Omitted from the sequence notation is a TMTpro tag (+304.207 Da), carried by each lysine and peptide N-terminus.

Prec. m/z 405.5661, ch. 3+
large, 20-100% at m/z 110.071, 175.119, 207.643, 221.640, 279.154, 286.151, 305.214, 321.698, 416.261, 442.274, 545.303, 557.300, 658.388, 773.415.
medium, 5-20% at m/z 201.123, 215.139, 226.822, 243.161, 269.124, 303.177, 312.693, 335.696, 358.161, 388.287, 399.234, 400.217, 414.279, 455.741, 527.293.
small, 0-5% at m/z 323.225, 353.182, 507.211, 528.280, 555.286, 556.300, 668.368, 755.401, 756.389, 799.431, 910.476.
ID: HDIELQR (confidence 0.99)
Mods: only the fixed ones; Calculated mass: 1213.6740 Da; Precursor error: +2.1 ppm; Bonds covered: 6 of 6; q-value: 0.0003; Protein match: Zinc protease (Bd3869, Q6MGQ5); Location: 802-808; Taxon: Bdellovibrio bacteriovorus; Observed mass: 1213.676 Da
Assignments: [(110.071, "immonium H"), (175.119, "y1+"), (221.640, "b1++"), (279.154, "b2++"), (286.151, "y2-NH3+"), (303.177, "y2+"), (305.214, "intact tag"), (335.696, "b3++"), (358.161, "DIE internal"), (399.234, "y3-NH3+"), (400.217, "b4++"), (414.279, "a1+"), (416.261, "y3+"), (442.274, "b1+"), (527.293, "y4-H2O+"), (528.280, "y4-NH3+"), (545.303, "y4+"), (557.300, "b2+"), (658.388, "y5+"), (755.401, "y6-H2O+"), (756.389, "y6-NH3+"), (773.415, "y6+"), (799.431, "b4+")]

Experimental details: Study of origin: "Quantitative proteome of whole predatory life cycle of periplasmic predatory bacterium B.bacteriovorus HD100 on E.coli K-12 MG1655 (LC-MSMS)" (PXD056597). Sampled organism(s): Bdellovibrio bacteriovorus HD100. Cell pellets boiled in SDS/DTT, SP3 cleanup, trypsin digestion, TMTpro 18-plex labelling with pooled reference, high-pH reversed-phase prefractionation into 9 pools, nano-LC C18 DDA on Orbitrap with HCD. Recorded for this sample: strain: HD100 and K-12 MG1655; material: cell pellet; genotype: wild type; medium: Ca/HEPES buffer. The protease used was trypsin. The instrument in this experiment was Orbitrap Fusion Lumos.